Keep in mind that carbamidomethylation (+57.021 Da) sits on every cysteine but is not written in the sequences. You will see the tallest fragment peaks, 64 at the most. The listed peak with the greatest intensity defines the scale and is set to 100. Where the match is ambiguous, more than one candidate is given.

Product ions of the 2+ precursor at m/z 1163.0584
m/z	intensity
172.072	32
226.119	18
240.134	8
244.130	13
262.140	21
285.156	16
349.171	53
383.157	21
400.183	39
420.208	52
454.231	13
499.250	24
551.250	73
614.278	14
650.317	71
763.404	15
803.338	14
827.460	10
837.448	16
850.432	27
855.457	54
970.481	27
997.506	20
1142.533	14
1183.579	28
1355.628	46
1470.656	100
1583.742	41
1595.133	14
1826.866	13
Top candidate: GNLDVDKLN[+0.9840]GDWFSIVMASDK
Posterior probability: 99%
Competing matches: none in contention
Modifications: deamidation on N9; Calculated monoisotopic mass: 2324.0995 Da; Intensity explained: 93%; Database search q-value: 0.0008; Residues whose order the peaks leave open: G1-N2, G10-D11, D20-K21
Peak labels:
172.072	32	b2
226.119	18	unassigned
240.134	8	unassigned
244.130	13	y2-H2O
262.140	21	y2
285.156	16	b3
349.171	53	y3
383.157	21	b4-NH3
400.183	39	b4
420.208	52	y4
454.231	13	unassigned
499.250	24	b5
551.250	73	y5
614.278	14	b6
650.317	71	y6
763.404	15	y7
803.338	14	unassigned
827.460	10	a8
837.448	16	b8-H2O
850.432	27	y8
855.457	54	b8
970.481	27	b9
997.506	20	y9
1142.533	14	b11
1183.579	28	y10
1355.628	46	y12
1470.656	100	y13
1583.742	41	y14
1595.133	14	unassigned
1826.866	13	y16

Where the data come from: Material from Rattus norvegicus was analysed. Sample details: method: nanoLC-MS/MS, data-dependent acquisition, label-free. Proteolysis: trypsin.